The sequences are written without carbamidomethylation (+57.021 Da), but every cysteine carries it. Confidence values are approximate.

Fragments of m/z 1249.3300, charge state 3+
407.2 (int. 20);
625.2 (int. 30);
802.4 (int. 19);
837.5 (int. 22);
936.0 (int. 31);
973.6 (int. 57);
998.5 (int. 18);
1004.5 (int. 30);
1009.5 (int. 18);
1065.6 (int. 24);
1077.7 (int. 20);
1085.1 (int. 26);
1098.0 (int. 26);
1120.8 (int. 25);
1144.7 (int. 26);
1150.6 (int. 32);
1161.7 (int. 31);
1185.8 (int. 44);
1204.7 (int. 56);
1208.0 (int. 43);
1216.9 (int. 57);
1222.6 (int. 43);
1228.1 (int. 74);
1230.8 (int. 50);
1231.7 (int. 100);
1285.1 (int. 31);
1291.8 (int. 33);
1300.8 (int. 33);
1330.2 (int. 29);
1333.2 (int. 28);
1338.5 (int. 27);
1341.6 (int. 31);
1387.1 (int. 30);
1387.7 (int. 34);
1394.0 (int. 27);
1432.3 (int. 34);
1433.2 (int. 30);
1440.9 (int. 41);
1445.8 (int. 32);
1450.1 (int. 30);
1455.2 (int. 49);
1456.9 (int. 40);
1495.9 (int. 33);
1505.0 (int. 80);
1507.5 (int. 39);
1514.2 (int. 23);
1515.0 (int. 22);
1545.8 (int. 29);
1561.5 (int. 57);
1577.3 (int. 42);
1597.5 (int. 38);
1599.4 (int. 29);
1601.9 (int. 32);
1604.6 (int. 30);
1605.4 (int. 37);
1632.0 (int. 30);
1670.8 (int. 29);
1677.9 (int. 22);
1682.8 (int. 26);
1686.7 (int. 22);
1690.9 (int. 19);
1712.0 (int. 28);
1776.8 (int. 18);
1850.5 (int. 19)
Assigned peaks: 407.2 y3 +YPK, 625.2 y5 +AM[+15.9949], 837.5 y7 +VL, 1065.6 y9 +EV, 1712.0 y15, 1338.5 y24(2+), 1387.7 y25(2+) +P, 1690.9 y30(2+), 973.6 b8, 1285.1 b23(2+), 1341.6 b24(2+) +L, 1455.2 b26(2+) +EV, 1505.0 b27(2+) +V, 1561.5 b28(2+) +L, 1670.8 b30(2+) +AM[+15.9949], 1204.7 b21-H2O(2+), 1009.5 b18-NH3(2+) or b18-H2O(2+)
Candidate: EHVLAYFLPEAPAELLQIFDEAALEVVLAM[+15.9949]YPK, 90%
Mods: oxidation on M30
Chemical formula: C177H269N37O50S
Precursor error: +8.5 ppm
Matched intensity: 28%
Cleavages seen: 10 of 32
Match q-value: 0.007

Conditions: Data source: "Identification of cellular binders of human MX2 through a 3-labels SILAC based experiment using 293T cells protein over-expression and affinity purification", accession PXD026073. The sample was taken from Homo sapiens. Conditions of this sample: strain: 293T; material: cell lysate; extract: streptavidin affinity purification. Protease for the digest: trypsin. MS used: LTQ Orbitrap Velos. Fragment tolerance: 0.5 m/z.